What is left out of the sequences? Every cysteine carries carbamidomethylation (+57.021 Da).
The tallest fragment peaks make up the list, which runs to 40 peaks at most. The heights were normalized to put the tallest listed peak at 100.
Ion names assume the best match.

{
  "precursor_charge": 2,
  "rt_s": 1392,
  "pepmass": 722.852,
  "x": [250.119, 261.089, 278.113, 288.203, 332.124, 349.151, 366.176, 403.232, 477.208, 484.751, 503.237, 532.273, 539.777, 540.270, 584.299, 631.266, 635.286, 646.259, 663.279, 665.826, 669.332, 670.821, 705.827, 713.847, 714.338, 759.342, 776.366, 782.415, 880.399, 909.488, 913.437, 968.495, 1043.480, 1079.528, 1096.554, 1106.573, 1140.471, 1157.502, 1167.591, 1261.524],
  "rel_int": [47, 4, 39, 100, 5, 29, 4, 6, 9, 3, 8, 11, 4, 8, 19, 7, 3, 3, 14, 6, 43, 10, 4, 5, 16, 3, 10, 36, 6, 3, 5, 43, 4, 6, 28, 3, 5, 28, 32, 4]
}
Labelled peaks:
- a(2), 250.119
- b(2)-NH3, 261.089
- b(2), 278.113
- y(2), 288.203
- b(3)-NH3, 332.124
- b(3), 349.151
- y(3), 403.232
- b(4), 477.208
- y(7)²⁺, 484.751
- y(4), 532.273
- y(8)-H2O²⁺, 539.777
- y(8)-NH3²⁺, 540.270
- y(9)²⁺, 584.299
- b(5)-NH3, 646.259
- y(10)²⁺, 665.826
- y(5), 669.332
- precursor-H2O²⁺, 713.847
- precursor-NH3²⁺, 714.338
- b(6)-NH3, 759.342
- b(6), 776.366
- y(6), 782.415
- b(7), 913.437
- y(7), 968.495
- y(8)-NH3, 1079.528
- y(8), 1096.554
- b(9)-NH3, 1140.471
- b(9), 1157.502
- y(9), 1167.591
Top hit: NYAQWLHEDIR
Reliability: confident, 99%
Intensity explained: 89%; Cleavages seen: 9 of 10; From protein: Small ribosomal subunit protein uS3 (rpsC, Q1D769); Location: 27-37; Organism: Myxococcus xanthus; Neutral mass: 1443.689 Da

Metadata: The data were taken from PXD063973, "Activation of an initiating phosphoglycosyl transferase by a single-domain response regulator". Sampled organism(s): Myxococcus xanthus DK 1622. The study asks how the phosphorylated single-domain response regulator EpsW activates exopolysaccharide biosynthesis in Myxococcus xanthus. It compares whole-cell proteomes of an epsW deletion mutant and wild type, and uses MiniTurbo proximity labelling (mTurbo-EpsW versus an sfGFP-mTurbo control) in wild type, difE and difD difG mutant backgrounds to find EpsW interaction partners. The sample: strain: DK1622 background; material: cells. The protease here was trypsin. Which instrument and fragmentation? Orbitrap Exploris 480 and HCD.